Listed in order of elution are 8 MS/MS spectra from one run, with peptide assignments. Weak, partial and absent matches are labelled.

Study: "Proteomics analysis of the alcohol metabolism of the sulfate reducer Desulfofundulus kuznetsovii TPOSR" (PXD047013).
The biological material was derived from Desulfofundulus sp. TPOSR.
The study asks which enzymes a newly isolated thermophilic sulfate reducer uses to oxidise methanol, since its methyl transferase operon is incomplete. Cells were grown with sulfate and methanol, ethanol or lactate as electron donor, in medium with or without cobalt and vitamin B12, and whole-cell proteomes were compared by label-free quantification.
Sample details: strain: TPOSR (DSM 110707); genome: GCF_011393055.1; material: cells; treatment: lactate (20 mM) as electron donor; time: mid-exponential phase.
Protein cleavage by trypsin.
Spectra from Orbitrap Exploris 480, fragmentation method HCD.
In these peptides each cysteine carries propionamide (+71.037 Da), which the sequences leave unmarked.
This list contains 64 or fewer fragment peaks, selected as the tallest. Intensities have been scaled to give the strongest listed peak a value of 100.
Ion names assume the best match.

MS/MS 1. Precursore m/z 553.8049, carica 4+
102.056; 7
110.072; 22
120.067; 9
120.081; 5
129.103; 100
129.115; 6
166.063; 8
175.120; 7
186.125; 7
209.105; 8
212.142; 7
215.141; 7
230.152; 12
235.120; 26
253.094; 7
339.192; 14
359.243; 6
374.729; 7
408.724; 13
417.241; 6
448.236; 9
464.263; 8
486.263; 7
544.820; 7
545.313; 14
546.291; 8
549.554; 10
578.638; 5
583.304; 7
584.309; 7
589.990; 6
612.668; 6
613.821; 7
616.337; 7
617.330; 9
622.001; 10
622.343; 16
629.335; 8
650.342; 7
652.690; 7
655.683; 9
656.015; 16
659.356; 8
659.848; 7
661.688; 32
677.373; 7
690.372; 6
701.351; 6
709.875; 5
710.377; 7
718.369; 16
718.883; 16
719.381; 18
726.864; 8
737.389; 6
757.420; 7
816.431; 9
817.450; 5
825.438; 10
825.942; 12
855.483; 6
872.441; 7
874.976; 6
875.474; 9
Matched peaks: 120.067: y1 +T, 757.420: y7, 872.441: y8 +D, 486.263: y9²⁺ +V, 583.304: y11²⁺ +GH, 690.372: y13²⁺ +TI, 718.883: y14²⁺ +G, 874.976: y17²⁺ +VNV, 629.335: y18³⁺ +H, 661.688: y19³⁺ +P, 230.152: b2 +TK, 464.263: b4 +PH, 677.373: b6 +VN, 339.192: b6²⁺, 417.241: b8²⁺ +VG, 825.438: b16²⁺, 102.056: y1-H2O, 215.141: y2-H2O, 546.291: y10-NH3²⁺, 709.875: y14-H2O²⁺, 710.377: y14-NH3²⁺, 212.142: b2-H2O, 545.313: b5-H2O, 659.356: b6-H2O, 816.431: b8-NH3, 408.724: b8-NH3²⁺, 719.381: b14-H2O²⁺, 549.554: precursor-NH3⁴⁺, 186.125: int GK, 235.120: int PH, 253.094: int DH, 448.236: int PHVN, 110.072: imm(H), 825.942: b16²⁺+i, 875.474: y17²⁺+i
Best candidate: TKPHVNVGTIGHVDHGKTTLT
Estimated confidence: 0.99
Molecular formula: C96H158N30O30 | Measured neutral mass: 2211.190 Da | Termini: one end was not made by the enzyme

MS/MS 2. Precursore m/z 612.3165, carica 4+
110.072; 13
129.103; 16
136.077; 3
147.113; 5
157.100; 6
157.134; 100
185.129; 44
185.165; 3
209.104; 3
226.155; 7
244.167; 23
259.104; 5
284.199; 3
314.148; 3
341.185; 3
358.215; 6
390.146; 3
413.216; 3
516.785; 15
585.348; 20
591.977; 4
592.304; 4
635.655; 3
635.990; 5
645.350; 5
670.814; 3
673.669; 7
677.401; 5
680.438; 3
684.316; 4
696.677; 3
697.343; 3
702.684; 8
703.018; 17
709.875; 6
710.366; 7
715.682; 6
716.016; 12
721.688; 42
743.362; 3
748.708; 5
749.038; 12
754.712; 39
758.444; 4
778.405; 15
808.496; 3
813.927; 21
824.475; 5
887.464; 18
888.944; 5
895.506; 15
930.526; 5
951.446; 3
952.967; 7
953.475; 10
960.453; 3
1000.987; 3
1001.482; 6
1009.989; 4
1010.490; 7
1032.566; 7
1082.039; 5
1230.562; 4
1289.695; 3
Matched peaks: 147.113: y1 +K, 244.167: y2 +P, 358.215: y3 +N, 824.475: y8, 895.506: y9 +A, 1032.566: y10 +H, 516.785: y10²⁺, 1289.695: y13 +SGI, 645.350: y13²⁺, 709.875: y14²⁺ +E, 778.405: y15²⁺ +H, 813.927: y16²⁺ +A, 887.464: y17²⁺ +F, 591.977: y17³⁺, 952.967: y18²⁺ +M, 635.655: y18³⁺, 1009.989: y19²⁺ +N, 673.669: y19³⁺, 702.684: y20³⁺ +S, 1082.039: y21²⁺ +G, 721.688: y21³⁺, 754.712: y22³⁺ +V, 185.129: b2 +AI, 284.199: b3 +V, 129.103: y1-H2O, 226.155: y2-H2O, 341.185: y3-NH3, 1000.987: y19-H2O²⁺, 1001.482: y19-NH3²⁺, 1010.490: b10-H2O, 157.134: a2, 157.100: int VG, 209.104: int AH, 259.104: int GSN, 390.146: int GSNM, 110.072: imm(H), 635.990: y18³⁺+i, 703.018: y20³⁺+i, 953.475: y18²⁺+i
Best candidate: AIVGSNMFAHESGIHAD[-18.0106]GALKNPK
Estimated confidence: 0.85
Molecular formula: C107H168N32O32S | Measured neutral mass: 2445.237 Da

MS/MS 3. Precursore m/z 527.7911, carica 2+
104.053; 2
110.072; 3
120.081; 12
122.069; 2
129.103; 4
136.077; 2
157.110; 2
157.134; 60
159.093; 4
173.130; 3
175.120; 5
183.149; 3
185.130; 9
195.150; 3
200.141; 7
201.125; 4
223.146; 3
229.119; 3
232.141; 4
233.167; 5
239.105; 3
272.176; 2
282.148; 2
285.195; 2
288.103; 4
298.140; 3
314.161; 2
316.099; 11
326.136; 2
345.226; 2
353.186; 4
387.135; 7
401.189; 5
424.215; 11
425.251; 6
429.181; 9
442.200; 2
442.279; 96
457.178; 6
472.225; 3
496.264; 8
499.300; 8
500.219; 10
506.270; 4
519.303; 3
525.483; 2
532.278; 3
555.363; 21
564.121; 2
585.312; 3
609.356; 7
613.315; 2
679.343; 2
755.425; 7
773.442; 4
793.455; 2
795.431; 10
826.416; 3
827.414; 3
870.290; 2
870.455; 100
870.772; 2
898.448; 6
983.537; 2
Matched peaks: 175.120: y1 +R, 232.141: y2 +G, 345.226: y3 +I, 442.279: y4 +P, 555.363: y5 +I, 773.442: y7 +SM, 870.455: y8 +D[-18.0106], 983.537: y9 +I, 185.130: b2 +AI, 282.148: b3 +D[-18.0106], 500.219: b5 +SM, 157.110: y1-H2O, 425.251: y4-NH3, 755.425: y7-H2O, 157.134: a2, 472.225: a5, 298.140: int ID[-18.0106]S, 316.099: int D[-18.0106]SM, 429.181: int ID[-18.0106]SM, 104.053: imm(M)
Best candidate: AID[-18.0106]SMIPIGR
Estimated confidence: 0.80
Alternative assignments: AIDS[-18.0106]MIPIGR, probability 0.10
Measured neutral mass: 1053.568 Da

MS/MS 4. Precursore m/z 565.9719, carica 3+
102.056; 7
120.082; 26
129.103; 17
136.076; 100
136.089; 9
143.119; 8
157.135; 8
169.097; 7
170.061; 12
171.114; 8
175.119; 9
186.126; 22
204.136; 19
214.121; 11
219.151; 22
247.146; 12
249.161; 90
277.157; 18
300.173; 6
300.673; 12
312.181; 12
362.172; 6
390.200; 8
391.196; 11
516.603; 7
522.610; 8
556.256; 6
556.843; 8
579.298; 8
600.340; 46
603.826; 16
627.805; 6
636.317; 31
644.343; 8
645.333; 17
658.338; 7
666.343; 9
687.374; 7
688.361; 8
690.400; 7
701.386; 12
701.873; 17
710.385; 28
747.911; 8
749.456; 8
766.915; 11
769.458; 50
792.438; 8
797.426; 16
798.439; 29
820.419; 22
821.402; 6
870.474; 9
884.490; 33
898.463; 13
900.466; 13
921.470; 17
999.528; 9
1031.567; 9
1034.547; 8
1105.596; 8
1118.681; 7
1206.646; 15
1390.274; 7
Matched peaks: no ion series assigned
Best candidate: no peptide assigned
Measured neutral mass: 1694.894 Da

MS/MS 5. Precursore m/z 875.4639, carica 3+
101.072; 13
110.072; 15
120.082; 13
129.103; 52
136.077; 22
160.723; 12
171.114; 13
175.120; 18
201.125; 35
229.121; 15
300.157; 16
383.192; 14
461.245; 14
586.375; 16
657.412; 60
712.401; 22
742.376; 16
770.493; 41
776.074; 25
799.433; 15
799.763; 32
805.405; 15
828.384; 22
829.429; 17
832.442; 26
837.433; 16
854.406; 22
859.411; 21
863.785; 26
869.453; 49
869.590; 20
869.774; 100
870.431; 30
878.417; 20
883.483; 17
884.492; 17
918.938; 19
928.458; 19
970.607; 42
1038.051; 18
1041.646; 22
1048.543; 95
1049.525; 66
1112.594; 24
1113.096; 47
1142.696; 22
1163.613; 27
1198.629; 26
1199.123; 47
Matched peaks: 175.120: y1 +R, 586.375: y5, 657.412: y6 +A, 770.493: y7 +L, 970.607: y9 +TV, 1041.646: y10 +A, 1142.696: y11 +T, 883.483: y18²⁺, 1048.543: y21²⁺ +TND, 1112.594: y22²⁺ +K, 1198.629: y24²⁺ +AT, 832.442: y25³⁺ +V, 229.121: b2 +EV, 300.157: b3 +A, 859.411: b8, 878.417: b18²⁺, 383.192: b4-H2O, 918.938: b19-H2O²⁺, 201.125: a2, 869.453: precursor-H2O³⁺, 869.774: precursor-NH3³⁺, 171.114: int VA, 101.072: imm(Q), 1113.096: y22²⁺+i, 1199.123: y24²⁺+i
Best candidate: EVATKTNDVAGDGTTTATVLAQAIVR and a sodium ion in place of a proton (+21.982 Da), position not fixed by the fragments
Estimated confidence: 0.90
Measured neutral mass: 2623.370 Da

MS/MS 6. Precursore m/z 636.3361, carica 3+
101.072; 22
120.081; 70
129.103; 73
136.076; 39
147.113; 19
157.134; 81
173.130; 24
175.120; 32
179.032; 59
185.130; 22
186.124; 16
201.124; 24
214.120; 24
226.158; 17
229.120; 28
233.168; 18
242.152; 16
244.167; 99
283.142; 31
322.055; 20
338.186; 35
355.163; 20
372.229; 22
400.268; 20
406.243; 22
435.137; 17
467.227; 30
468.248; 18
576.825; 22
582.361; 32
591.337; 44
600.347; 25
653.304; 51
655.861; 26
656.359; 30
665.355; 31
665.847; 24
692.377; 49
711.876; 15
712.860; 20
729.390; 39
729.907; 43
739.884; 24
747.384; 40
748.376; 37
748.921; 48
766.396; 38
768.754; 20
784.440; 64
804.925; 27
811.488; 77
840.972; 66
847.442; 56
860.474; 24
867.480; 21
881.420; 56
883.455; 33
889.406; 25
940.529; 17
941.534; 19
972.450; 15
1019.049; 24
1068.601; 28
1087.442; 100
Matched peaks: 147.113: y1 +K, 244.167: y2 +P, 372.229: y4 +GA, 582.361: y6 +PI, 711.876: y13²⁺, 747.384: y14²⁺ +A, 847.442: y16²⁺ +SI, 214.120: b3 +GGV, 129.103: y1-H2O, 226.158: y2-H2O, 283.142: b4-H2O, 186.124: a3, 101.072: imm(Q), 136.076: imm(Y)
Best candidate: GGVSIAYLQIGDEPIGAPK + a sodium ion in place of a proton (+21.982 Da) (site open)
Estimated confidence: 0.40
Measured neutral mass: 1905.986 Da

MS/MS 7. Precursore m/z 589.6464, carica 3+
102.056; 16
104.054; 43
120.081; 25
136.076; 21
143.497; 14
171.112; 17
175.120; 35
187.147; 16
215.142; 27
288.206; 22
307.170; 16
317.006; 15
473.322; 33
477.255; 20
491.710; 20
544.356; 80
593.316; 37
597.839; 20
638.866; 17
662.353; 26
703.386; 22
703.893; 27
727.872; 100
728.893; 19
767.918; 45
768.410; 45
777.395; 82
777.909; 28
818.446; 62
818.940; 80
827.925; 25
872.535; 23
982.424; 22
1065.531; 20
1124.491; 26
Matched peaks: 175.120: y1 +R, 473.322: y4 +AVK, 544.356: y5 +A, 638.866: y12²⁺, 703.386: y13²⁺ +E, 767.918: y14²⁺ +E, 818.446: y15²⁺ +T, 982.424: b8, 1124.491: b10 +AA, 102.056: imm(E), 104.054: imm(M), 703.893: y13²⁺+i
Best candidate: MTEEQVIEAAVAAVKR plus a sodium ion in place of a proton (+21.982 Da), site not determined
Estimated confidence: 0.90
Measured neutral mass: 1765.917 Da

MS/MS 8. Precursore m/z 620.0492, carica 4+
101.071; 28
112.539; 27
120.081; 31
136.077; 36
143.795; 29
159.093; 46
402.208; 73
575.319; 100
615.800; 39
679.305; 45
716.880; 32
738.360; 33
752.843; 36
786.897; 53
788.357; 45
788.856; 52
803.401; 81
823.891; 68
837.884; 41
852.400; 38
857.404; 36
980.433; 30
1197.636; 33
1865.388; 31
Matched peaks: 575.319: y5, 803.401: y7 +PM, 402.208: y7²⁺, 679.305: b11²⁺, 752.843: b12²⁺ +F, 788.357: b13²⁺ +A, 837.884: b14²⁺ +V, 101.071: a1, 615.800: precursor-NH3⁴⁺, 120.081: imm(F), 136.077: imm(Y), 788.856: b13²⁺+i
Best candidate: QDLRDNYPFGLFAVPMSDVVR with a calcium ion in place of two protons (+37.947 Da); the site is not settled
Estimated confidence: 0.40
Measured neutral mass: 2476.168 Da